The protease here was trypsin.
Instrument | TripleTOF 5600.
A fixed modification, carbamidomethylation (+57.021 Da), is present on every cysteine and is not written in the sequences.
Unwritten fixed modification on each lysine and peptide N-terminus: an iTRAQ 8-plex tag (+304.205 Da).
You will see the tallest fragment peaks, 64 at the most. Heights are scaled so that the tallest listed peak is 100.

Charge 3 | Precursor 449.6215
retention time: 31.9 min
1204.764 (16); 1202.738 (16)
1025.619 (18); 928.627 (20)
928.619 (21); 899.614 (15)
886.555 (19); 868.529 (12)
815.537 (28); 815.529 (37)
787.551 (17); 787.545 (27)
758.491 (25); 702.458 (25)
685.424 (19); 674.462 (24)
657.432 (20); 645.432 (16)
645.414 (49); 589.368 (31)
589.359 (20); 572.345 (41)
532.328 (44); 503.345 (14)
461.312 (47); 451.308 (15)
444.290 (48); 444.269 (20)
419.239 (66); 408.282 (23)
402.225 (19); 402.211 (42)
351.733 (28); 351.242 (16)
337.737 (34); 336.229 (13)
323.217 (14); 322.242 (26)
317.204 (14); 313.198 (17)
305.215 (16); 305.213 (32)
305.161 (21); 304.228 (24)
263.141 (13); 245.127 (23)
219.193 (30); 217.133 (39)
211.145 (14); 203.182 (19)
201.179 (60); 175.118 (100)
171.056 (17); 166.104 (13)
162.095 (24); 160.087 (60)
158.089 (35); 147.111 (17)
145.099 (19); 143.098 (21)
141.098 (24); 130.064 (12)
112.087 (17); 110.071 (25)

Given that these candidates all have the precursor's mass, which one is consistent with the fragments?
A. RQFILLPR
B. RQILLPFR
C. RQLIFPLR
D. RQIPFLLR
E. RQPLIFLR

B (RQILLPFR).

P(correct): 99%
Peak labels: 112.087 imm(R-NH3) | 175.118 y1 | 305.161 y2-NH3 | 305.213 whole tag | 351.733 b3(2+) | 402.211 y3-NH3 | 408.282 b4(2+) | 419.239 y3 | 461.312 b1 | 532.328 y4 | 572.345 b2-NH3 | 589.368 b2 | 645.414 y5 | 674.462 a3 | 685.424 b3-NH3 | 702.458 b3 | 758.491 y6 | 787.545 a4 | 815.537 b4 | 886.555 y7 | 928.627 b5